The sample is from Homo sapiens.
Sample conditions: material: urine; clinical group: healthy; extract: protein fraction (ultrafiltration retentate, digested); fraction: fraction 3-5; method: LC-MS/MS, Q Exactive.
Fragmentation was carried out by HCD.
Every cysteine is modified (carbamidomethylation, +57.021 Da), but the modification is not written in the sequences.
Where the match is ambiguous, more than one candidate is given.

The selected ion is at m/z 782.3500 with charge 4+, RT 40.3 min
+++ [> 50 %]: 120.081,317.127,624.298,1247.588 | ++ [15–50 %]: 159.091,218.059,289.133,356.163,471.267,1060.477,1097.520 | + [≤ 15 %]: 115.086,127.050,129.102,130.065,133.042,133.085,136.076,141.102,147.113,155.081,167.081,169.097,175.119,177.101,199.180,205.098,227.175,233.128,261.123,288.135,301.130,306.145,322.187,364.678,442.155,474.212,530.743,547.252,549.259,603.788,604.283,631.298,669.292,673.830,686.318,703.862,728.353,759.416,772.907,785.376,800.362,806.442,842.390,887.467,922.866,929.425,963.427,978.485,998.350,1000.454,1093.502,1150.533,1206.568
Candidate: GFTWTTGDQDTAFTNWAQPASGGPCPAQR selected as M+1
Probability correct: 0.75
Alternative assignments: GFTWTTGDQDTAFTN[+0.9840]WAQPASGGPCPAQR [0.05]
Fragment ions (best match): 120.081 [immonium F]; 133.042 [immonium C(cam)]; 159.091 [immonium W]; 175.119 [y1]; 177.101 [a2]; 205.098 [b2]; 288.135 [b3-18]; 306.145 [b3]; 356.163 [y6-17^2]; 364.678 [y6^2]; 471.267 [y4]; 474.212 [b4-18]; 549.259 [y11^2]; 604.283 [y12-18^2]; 631.298 [y5]; 728.353 [y6]; 785.376 [y7]; 842.390 [y8]; 929.425 [y9]; 1000.454 [y10]; 1097.520 [y11]